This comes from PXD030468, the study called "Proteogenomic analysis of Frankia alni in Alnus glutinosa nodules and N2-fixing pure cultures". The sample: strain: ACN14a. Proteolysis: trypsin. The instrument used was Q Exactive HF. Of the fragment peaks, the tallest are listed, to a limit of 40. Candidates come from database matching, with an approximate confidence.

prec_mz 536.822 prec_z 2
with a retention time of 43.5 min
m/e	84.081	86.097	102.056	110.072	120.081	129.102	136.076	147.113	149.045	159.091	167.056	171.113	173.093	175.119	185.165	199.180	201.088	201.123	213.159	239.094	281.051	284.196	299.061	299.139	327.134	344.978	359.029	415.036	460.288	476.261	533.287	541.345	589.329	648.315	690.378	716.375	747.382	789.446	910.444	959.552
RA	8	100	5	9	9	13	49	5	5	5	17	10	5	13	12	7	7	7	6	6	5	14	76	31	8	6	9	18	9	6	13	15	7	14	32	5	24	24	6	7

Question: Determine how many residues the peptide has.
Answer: Its length is 10 residues.

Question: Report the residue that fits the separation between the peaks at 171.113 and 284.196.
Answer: That is a gap of 113.083, so it matches leucine or isoleucine (L/I) (residue mass 113.084).

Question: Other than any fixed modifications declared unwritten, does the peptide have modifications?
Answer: No, there is none to report.

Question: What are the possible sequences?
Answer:
  LGIVTEVVSR (prob. 99%)

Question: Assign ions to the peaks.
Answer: 175.119 -> y1, 460.288 -> y4, 589.329 -> y5, 690.378 -> y6, 789.446 -> y7, 959.552 -> y9, 171.113 -> b2, 284.196 -> b3, 86.097 -> L/I immonium, 102.056 -> E immonium
Further peaks fit a co-eluting peptide: YYVDLMNR, 2+, precursor 537.26. Ions: 327.134 -> b2, 533.287 -> y4, 648.315 -> y5, 747.382 -> y6, 910.444 -> y7